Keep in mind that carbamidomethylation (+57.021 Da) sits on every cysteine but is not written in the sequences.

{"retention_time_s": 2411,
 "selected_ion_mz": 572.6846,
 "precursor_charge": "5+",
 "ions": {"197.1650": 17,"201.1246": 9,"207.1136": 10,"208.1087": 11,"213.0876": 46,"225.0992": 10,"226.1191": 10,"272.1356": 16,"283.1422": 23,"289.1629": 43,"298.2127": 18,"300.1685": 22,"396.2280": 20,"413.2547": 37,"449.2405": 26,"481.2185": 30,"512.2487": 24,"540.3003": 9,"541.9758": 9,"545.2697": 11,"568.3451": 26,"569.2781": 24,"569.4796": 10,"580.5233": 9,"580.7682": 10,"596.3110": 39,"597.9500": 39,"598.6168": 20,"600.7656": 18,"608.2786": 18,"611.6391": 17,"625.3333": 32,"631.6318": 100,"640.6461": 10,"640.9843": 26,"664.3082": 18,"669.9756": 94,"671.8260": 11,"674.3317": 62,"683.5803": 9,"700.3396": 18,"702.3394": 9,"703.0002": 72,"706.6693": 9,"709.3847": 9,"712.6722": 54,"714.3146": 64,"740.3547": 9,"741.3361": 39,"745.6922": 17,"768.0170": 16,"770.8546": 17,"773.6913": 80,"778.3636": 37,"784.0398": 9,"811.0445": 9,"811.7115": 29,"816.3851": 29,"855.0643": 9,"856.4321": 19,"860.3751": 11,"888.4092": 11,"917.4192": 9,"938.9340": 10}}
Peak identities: 289.1629 (y2 +NR) | 481.2185 (y7++) | 597.9500 (y14+++) | 631.6318 (y15+++ +T) | 669.9756 (y16+++ +D) | 703.0002 (y17+++ +V) | 741.3361 (y18+++ +D) | 773.6913 (y19+++ +P) | 811.7115 (y20+++ +N) | 272.1356 (y2-NH3) | 608.2786 (y9-NH3++) | 714.3146 (y11-NH3++) | 770.8546 (y12-NH3++) | 569.2781 (precursor-NH3^5) | 213.0876 (internal-PD) | 300.1685 (internal-GKN) | 413.2547 (internal-LGKN) | 449.2405 (internal-TSFL) | 569.4796 (precursor-NH3^5 M+1)
Hits:
#1 KLGKNPDVDTSFLPDRDREEEENR (strong)
Mods: none
Elemental formula: C119H191N37O45
Protein match: Protein FAM50A (FAM50A, Q14320)
Location: 155-178
Species: Homo sapiens
Observed mass: 2858.387 Da
Residues the ladder does not order: K1-K4, S11-D17, R18-E22, N23-R24

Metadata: organism=Homo sapiens. The sample: material: cultured colon cancer cells; method: Q Exactive LC-MS/MS. Digestion enzyme: trypsin. Spectra were acquired by HCD fragmentation.